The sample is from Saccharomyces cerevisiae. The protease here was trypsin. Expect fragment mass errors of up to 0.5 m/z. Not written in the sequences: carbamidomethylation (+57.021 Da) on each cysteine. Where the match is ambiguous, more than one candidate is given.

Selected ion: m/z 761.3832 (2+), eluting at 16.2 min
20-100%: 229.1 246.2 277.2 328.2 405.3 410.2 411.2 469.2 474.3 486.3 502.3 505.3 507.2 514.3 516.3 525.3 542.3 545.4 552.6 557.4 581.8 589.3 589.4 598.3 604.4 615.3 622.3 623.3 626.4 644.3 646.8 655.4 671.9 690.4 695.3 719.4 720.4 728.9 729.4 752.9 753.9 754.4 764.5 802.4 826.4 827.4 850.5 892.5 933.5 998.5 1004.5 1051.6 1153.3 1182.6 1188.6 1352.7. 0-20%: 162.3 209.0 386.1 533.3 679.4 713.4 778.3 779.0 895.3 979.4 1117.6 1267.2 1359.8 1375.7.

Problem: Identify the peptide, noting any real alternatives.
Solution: YLQLAQDDTPMVK 99%

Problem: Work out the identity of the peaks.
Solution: 246.2 y2, 277.2 b2, 405.3 b3, 474.3 y4, 589.3 b5, 623.3 y11(2+), 690.4 y6, 933.5 y8, 1004.5 y9, 1117.6 y10, 1375.7 b12

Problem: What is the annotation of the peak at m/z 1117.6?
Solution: The identity of the m/z 1117.6 peak is y10: the last 10 residues (LAQDDTPMVK), charge 1+.